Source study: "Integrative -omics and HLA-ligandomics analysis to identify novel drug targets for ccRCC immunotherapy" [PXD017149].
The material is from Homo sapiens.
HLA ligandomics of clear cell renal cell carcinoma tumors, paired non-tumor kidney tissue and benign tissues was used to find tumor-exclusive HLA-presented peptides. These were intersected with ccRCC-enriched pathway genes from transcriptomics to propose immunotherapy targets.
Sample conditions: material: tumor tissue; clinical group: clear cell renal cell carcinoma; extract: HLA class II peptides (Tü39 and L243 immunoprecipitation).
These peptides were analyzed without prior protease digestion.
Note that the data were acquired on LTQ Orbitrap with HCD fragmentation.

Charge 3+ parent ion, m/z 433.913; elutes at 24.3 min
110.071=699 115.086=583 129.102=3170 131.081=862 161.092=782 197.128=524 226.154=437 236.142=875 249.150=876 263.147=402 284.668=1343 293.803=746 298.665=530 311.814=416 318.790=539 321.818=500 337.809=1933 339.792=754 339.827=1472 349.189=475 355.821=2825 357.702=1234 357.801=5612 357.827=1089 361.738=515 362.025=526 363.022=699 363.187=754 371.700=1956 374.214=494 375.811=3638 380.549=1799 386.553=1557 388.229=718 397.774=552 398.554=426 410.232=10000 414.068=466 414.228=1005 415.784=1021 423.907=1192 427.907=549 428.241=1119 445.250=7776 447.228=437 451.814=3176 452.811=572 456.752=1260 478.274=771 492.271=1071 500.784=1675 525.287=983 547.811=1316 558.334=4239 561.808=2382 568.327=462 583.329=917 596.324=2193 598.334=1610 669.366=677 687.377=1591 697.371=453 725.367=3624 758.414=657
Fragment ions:
- y2, 161.092
- y4, 388.229
- y5, 445.250
- y6, 558.334
- y7, 687.377
- y8, 758.414
- b4++, 236.142
- b7++, 371.700
- b8++, 428.241
- b9++, 456.752
- b10++, 492.271
- y7-H2O, 669.366
- y12-NH3++, 598.334
- b5-NH3, 525.287
- b5-NH3++, 263.147
- b6-NH3, 596.324
- b6-NH3++, 298.665
- b7-NH3, 725.367
- b7-NH3++, 363.187
- b11-NH3++, 561.808
- a2, 131.081
- parent-H2O+++, 427.907
Rank 1: SARRAAELGARAA [0.99]
Chemical formula: C52H94N22O17
Explained intensity: 38%
Cleavages seen: 8 of 12
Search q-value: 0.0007
Source protein: Glutathione reductase, mitochondrial (GSR, P00390)
Species: Homo sapiens
Observed mass: 1298.717 Da